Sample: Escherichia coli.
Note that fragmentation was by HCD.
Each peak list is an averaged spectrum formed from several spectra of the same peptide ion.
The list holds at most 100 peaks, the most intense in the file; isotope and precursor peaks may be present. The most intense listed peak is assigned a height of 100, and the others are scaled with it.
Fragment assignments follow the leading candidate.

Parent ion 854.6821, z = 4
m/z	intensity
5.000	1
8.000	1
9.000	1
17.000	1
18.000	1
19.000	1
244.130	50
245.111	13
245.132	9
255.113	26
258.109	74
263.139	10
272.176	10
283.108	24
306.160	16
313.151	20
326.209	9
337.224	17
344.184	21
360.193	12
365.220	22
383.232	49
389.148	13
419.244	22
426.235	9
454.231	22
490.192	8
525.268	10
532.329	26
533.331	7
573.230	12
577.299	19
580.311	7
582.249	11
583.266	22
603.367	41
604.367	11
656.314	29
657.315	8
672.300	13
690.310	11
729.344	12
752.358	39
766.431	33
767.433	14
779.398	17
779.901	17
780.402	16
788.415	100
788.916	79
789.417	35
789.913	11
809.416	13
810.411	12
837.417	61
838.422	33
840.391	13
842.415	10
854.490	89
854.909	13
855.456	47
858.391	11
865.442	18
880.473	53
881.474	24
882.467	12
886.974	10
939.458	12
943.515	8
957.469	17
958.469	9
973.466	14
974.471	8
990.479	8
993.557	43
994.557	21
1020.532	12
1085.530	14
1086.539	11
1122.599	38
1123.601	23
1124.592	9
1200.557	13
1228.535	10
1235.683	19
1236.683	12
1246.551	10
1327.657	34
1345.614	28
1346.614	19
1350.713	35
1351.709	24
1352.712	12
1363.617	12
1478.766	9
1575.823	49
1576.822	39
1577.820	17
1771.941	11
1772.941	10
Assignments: 306.160: y2+ +MR, 419.244: y3+ +L, 532.329: y4+ +L, 603.367: y5+ +A, 766.431: y6+ +Y, 880.473: y7+ +N, 993.557: y8+ +L, 1122.599: y9+ +E, 1235.683: y10+ +L, 1350.713: y11+ +D, 1478.766: y12+ +Q, 1575.823: y13+ +P, 788.415: y13++, 1771.941: y15+ +PV, 258.109: b3+ +GEA, 389.148: b4+ +M, 656.314: b7+ +PVA, 1246.551: b13+, 1345.614: b14+ +V, 1228.535: b13-H2O+, 245.132: internal LM, 365.220: internal PVAP, 454.231: internal PQDL, 490.192: internal PGDGY, 583.266: internal PQDLE, 533.331: y4+ isotope, 604.367: y5+ isotope, 657.315: b7+ isotope, 767.433: y6+ isotope, 788.916: y13++ isotope, 789.417: y13++ 2nd isotope, 789.913: y13++ 3rd isotope, 881.474: y7+ isotope, 882.467: y7+ 2nd isotope, 994.557: y8+ isotope, 1123.601: y9+ isotope, 1124.592: y9+ 2nd isotope, 1236.683: y10+ isotope, 1346.614: b14+ isotope, 1351.709: y11+ isotope, 1352.712: y11+ 2nd isotope, 1576.822: y13+ isotope, 1577.820: y13+ 2nd isotope, 1772.941: y15+ isotope
Leading candidate: GEAMPVAPGDGYTVWLPVPQDLELNYALLMR 99%
Bond coverage: 18 of 30
Residues whose order the peaks leave open: G1-A3, P5-A7, P8-T13, W15-L16, P17-V18, M30-R31